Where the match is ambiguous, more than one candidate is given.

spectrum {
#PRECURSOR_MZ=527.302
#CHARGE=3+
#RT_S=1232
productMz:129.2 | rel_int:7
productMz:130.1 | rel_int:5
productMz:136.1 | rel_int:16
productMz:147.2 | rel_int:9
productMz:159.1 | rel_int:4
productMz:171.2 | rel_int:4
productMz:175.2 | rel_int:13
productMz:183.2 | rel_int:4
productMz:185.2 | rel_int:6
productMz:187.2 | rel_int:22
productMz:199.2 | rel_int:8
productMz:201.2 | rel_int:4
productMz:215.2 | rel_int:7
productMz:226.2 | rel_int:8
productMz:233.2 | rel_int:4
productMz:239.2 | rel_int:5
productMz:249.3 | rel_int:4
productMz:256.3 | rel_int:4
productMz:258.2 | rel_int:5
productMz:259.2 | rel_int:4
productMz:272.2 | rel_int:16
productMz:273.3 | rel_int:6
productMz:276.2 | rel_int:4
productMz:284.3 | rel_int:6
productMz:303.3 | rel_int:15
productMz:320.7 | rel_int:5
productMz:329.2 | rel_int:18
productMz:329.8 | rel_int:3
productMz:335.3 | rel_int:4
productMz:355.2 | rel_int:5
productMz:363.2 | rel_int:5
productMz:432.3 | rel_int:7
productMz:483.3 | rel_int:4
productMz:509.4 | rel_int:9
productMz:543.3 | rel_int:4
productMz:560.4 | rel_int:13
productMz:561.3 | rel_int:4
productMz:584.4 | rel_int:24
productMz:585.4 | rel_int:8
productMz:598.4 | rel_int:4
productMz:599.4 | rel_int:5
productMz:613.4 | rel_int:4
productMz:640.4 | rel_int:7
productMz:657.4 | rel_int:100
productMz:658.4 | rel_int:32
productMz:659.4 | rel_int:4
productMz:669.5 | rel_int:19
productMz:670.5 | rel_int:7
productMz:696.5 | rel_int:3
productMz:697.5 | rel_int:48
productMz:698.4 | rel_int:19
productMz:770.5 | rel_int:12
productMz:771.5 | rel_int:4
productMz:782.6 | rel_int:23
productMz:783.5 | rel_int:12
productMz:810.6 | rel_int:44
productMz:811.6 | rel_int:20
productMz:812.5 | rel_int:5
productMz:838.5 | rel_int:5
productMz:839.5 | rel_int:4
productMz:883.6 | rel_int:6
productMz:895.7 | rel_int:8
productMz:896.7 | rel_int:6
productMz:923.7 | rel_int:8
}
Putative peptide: VRPSSGILLPQEQR (prob. 99%)
PTMs: none; Molecular formula: C68H118N22O21; Matched intensity: 60%; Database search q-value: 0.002; Protein match: Motile sperm domain-containing protein 2 (409739, A0A7M7TEZ2); Position in protein: 330-343; Measured neutral mass: 1578.884 Da
Assignments:
y1+	175.2
b2-NH3+	239.2
b2+	256.3
y2+	303.3
y5++	329.2
b3-H2O+	335.3
y3+	432.3
b5-H2O+	509.4
y4-NH3+	543.3
y4+	560.4
y4+ M+1	561.3
b6+	584.4
b6+ M+1	585.4
y5-NH3+	640.4
y5+	657.4
y5+ M+1	658.4
b7+	697.5
b7+ M+1	698.4
y6+	770.5
y6+ M+1	771.5
b8+	810.6
b8+ M+1	811.6
y7+	883.6
b9+	923.7

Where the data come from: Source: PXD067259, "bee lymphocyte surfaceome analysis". Species of origin: Apis mellifera. Experimental condition: material: hemocytes; extract: cell-surface tryptic shaving peptides. The proteins were cleaved with trypsin. The instrument was Orbitrap Exploris 240, and the fragmentation method was HCD. Fragments were measured at unit resolution, so match them within 0.5 m/z.